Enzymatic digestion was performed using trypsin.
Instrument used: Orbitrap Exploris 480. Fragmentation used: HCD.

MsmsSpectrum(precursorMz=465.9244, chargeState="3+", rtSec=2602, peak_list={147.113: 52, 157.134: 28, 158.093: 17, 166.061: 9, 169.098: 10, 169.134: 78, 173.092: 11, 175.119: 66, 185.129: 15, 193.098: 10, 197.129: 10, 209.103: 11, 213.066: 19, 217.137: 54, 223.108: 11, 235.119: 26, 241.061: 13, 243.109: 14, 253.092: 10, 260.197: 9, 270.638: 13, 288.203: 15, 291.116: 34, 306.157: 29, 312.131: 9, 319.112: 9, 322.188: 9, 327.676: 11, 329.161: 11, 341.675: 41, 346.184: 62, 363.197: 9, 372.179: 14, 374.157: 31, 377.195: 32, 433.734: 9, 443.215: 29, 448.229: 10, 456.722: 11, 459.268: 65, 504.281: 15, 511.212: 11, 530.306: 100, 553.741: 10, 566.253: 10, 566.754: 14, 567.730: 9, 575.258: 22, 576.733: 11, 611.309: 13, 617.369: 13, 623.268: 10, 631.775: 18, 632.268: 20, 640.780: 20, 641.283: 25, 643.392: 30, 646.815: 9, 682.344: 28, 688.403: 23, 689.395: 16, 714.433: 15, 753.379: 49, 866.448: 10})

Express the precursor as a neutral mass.
Computed: 1394.751 Da. Method: (m/z − 1.00728) × 3.

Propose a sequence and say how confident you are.
PHHAPAAALALGNR, 99%

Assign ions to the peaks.
int AL-CO: 157.134
y(1)-NH3: 158.093
int AP: 169.098
y(1): 175.119
int AL: 185.129
int HA: 209.103
b(2): 235.119
b(5) 2+: 270.638
b(6) 2+: 306.157
y(3)-NH3: 329.161
b(7) 2+: 341.675
y(3): 346.184
b(3): 372.179
b(8) 2+: 377.195
b(9) 2+: 433.734
b(4): 443.215
y(4): 459.268
y(11)-NH3 2+: 504.281
y(5): 530.306
b(6): 611.309
y(6): 643.392
b(7): 682.344
y(7): 714.433
b(8): 753.379

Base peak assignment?
The ion observed at m/z 530.306 is y(5). It represents the last 5 residues (ALGNR), charge 1+.

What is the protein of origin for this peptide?
Protein CDV3 homolog (A0A8R2QX23), residues 204 to 217.

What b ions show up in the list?
b2, b3, b4, b5, b6, b7, b8 and b9.

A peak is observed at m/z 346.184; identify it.
m/z 346.184 = y(3); the last 3 residues (GNR), charge 1+.